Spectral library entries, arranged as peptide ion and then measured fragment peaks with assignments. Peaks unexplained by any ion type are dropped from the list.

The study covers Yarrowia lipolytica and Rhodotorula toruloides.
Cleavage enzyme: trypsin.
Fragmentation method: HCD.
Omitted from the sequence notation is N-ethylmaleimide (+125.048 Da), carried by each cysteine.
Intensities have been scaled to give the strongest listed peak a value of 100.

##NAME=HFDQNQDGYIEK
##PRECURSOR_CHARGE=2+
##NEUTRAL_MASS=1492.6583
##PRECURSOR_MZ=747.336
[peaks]
(110.070 68%) "immonium H"
(120.080 5%) "immonium F"
(129.101 21%) "y1-H2O"
(130.085 12%) "y1-NH3"
(136.074 26%) "immonium Y"
(147.111 32%) "y1"
(257.138 49%) "a2"
(276.154 46%) "y2"
(285.133 83%) "b2"
(382.147 17%) "b3-H2O"
(389.237 25%) "y3"
(400.160 23%) "b3"
(528.215 11%) "b4"
(609.321 62%) "y5"
(642.256 11%) "b5"
(724.349 42%) "y6"
(738.329 24%) "prec-H2O++"
(738.820 34%) "prec-NH3++"
(770.320 32%) "b6"
(885.338 41%) "b7"
(942.367 38%) "b8"
(966.447 16%) "y8"
(1088.404 13%) "b9-NH3"
(1094.505 19%) "y9"
(1105.427 73%) "b9"
(1190.517 10%) "a10"
(1209.529 100%) "y10"
(1218.510 51%) "b10"
(1347.546 36%) "b11"
(1356.597 62%) "y11"
//
How sure: 99%

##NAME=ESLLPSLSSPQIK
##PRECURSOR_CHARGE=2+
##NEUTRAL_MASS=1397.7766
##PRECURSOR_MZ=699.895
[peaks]
(130.086 1%) "y1-NH3"
(147.111 2%) "y1"
(185.091 1%) "internal PS"
(199.070 4%) "b2-H2O"
(201.122 1%) "internal SL"
(217.080 4%) "b2"
(312.154 24%) "b3-H2O"
(330.165 22%) "b3"
(415.257 4%) "a4"
(425.235 1%) "b4-H2O"
(443.250 6%) "b4"
(478.773 20%) "y9++"
(485.308 6%) "y4"
(535.317 3%) "y10++"
(572.339 3%) "y5"
(609.327 3%) "b6-H2O"
(659.370 7%) "y6"
(772.455 2%) "y7"
(859.489 5%) "y8"
(938.527 2%) "y9-H2O"
(956.541 100%) "y9"
(1069.625 6%) "y10"
//
How sure: 99%

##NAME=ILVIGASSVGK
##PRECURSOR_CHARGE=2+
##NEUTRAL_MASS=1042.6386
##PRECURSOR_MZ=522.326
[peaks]
(129.102 3%) "y1-H2O"
(147.113 2%) "y1"
(185.165 15%) "internal LV-CO"
(187.107 2%) "y2-NH3"
(199.180 65%) "a2"
(204.134 6%) "y2"
(213.160 9%) "internal LV"
(227.175 75%) "b2"
(303.203 3%) "y3"
(326.244 33%) "b3"
(359.710 2%) "y8++"
(411.332 3%) "a4"
(439.327 2%) "b4"
(477.267 5%) "y5"
(548.303 8%) "y6"
(605.325 77%) "y7"
(700.396 2%) "y8-H2O"
(718.408 75%) "y8"
(817.476 100%) "y9"
(930.558 15%) "y10"
//
How sure: 99%

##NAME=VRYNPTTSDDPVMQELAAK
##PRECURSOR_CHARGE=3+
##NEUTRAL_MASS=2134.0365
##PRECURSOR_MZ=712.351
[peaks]
(129.101 9%) "y1-H2O"
(130.085 8%) "y1-NH3"
(136.075 13%) "immonium Y"
(147.111 15%) "y1"
(169.132 17%) "internal PV-CO"
(197.127 9%) "internal PV"
(218.148 10%) "y2"
(289.185 14%) "y3"
(318.092 11%) "internal SDD"
(357.188 17%) "b6-H2O++"
(389.147 9%) "internal MQE"
(402.269 8%) "y4"
(407.711 26%) "b7-H2O++"
(419.138 8%) "internal TSDD"
(451.227 7%) "b8-H2O++"
(493.768 53%) "y9++"
(531.313 12%) "y5"
(533.281 57%) "b4"
(566.258 39%) "b10-H2O++"
(575.261 7%) "b10++"
(614.785 9%) "b11-H2O++"
(617.237 10%) "internal PTTSDD"
(623.786 8%) "b11++"
(659.368 31%) "y6"
(731.383 26%) "b6"
(790.410 83%) "y7"
(832.424 19%) "b7"
(889.477 37%) "y8"
(986.531 70%) "y9"
(1034.489 23%) "b9"
(1101.560 14%) "y10"
(1149.512 100%) "b10"
(1216.585 14%) "y11"
(1303.615 13%) "y12"
(1345.627 7%) "b12"
(1404.654 12%) "y13"
//
How sure: 99%